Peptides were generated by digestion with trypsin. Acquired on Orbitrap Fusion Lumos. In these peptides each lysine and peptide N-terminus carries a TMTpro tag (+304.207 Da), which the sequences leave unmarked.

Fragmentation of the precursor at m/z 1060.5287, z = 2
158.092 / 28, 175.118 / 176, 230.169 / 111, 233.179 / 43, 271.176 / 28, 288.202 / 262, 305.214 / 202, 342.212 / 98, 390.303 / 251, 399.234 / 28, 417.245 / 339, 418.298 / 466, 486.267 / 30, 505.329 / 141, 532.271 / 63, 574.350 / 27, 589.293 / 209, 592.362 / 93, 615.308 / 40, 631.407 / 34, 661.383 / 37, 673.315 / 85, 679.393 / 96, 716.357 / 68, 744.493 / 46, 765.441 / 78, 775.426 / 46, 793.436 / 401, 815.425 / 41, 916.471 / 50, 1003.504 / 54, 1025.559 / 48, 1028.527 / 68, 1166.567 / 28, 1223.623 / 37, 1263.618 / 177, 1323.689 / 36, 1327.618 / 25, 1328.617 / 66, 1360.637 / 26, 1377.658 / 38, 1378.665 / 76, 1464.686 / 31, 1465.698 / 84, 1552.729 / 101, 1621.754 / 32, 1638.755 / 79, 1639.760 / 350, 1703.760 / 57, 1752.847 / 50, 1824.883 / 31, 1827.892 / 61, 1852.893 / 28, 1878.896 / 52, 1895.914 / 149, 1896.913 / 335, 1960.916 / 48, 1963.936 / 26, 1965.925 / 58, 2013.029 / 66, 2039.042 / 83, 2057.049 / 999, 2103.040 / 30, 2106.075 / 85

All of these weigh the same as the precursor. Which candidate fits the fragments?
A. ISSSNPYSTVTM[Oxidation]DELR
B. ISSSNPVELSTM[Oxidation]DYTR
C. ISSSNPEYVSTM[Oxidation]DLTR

A, sequence ISSSNPYSTVTM[Oxidation]DELR.

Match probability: 99%
Ion assignments:
  175.118 y(1)
  288.202 y(2)
  417.245 y(3)
  532.271 y(4)
  1327.618 y(11)
  418.298 b(1)
  505.329 b(2)
  592.362 b(3)
  679.393 b(4)
  793.436 b(5)
  158.092 y(1)-NH3
  271.176 y(2)-NH3
  399.234 y(3)-H2O
  615.308 y(5)-CH4SO
  716.357 y(6)-CH4SO
  815.425 y(7)-CH4SO
  916.471 y(8)-CH4SO
  1003.504 y(9)-CH4SO
  1166.567 y(10)-CH4SO
  1263.618 y(11)-CH4SO
  1377.658 y(12)-CH4SO
  1464.686 y(13)-CH4SO
  1638.755 y(15)-CH4SO
  574.350 b(3)-H2O
  661.383 b(4)-H2O
  775.426 b(5)-H2O
  1223.623 b(9)-H2O
  390.303 a(1)
  765.441 a(5)
  1028.527 parent-CH4SO++
  305.214 whole tag